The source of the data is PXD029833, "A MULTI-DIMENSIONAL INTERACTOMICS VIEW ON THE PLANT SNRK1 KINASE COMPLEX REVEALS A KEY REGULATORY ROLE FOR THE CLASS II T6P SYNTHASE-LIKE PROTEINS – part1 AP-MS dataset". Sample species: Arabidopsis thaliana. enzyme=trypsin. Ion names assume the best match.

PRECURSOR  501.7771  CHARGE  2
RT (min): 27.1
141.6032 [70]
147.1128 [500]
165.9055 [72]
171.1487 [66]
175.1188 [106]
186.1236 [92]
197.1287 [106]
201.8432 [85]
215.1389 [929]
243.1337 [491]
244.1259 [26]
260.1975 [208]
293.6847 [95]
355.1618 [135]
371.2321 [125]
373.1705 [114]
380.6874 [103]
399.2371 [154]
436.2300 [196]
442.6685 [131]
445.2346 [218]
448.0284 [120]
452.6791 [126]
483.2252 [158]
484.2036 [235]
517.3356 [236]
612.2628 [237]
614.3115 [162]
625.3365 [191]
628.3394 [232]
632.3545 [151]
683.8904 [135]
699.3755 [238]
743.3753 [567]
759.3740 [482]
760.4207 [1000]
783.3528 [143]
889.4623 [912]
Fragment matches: y1 +K at 147.1128 | y2 +I at 260.1975 | y4 +KE at 517.3356 | y6 +QD at 760.4207 | y7 +E at 889.4623 | y7++ at 445.2346 | b2 +IE at 243.1337 | b5 +QDK at 614.3115 | y3-H2O at 371.2321 | y7-H2O++ at 436.2300 | a2 at 215.1389 | internal DKE-H2O at 355.1618 | internal DKE at 373.1705
Top hit: IEQDKEIK
Certainty: near certain, 99%
Modifications: none | Theoretical neutral mass: 1001.5393 Da | Precursor error: +0.3 ppm | Explained intensity: 56% | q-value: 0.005 | Measured neutral mass: 1001.540 Da | Order taken from the database: Q3-D4